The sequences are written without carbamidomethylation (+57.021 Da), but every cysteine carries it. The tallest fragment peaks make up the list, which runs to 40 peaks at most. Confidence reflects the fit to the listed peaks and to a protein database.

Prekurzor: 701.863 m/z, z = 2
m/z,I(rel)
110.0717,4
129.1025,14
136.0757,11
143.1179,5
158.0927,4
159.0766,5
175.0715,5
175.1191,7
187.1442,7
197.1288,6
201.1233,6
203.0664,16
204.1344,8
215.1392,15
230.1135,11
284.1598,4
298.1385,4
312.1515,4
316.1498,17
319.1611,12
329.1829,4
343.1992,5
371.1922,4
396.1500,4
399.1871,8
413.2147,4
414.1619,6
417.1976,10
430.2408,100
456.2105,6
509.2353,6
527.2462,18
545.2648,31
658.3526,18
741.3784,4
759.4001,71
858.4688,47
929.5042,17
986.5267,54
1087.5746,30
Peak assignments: 158.0927 [y1-NH3] | 159.0766 [TG internal] | 175.0715 [a2] | 175.1191 [y1] | 187.1442 [LT-CO internal] | 197.1288 [LT-H2O internal] | 201.1233 [VT internal] | 203.0664 [b2] | 215.1392 [LT internal] | 230.1135 [TGA internal] | 298.1385 [b3-H2O] | 316.1498 [b3] | 329.1829 [TGAV internal] | 343.1992 [LTGA internal] | 399.1871 [b4-H2O] | 413.2147 [y4-NH3] | 417.1976 [b4] | 430.2408 [y4] | 456.2105 [b5-H2O] | 527.2462 [b6-H2O] | 658.3526 [y6] | 759.4001 [y7] | 929.5042 [y9] | 986.5267 [y10] | 1087.5746 [y11]
ID: SDLTGAVTIDGPTR (99%)
Formula: C58H99N17O23 | Calculated monoisotopic mass: 1401.7100 Da | Matched intensity: 73% | Cleavages seen: 8 of 13 | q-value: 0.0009 | Order not fixed by the main ion series: S1-D2, A6-V7, I9-D10, G11-T13

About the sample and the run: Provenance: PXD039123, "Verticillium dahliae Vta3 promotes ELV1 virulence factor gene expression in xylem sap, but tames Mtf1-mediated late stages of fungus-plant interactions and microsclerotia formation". The sample comes from Verticillium dahliae JR2. Sample details: strain: JR2; material: mycelium; medium: potato dextrose medium; time: 5 days growth; extract: GFP-Trap pull-down eluate. The proteins had been digested by trypsin. Recorded on Q Exactive HF. Processing: isotope clusters collapsed and converted to charge 1; other peaks left as measured.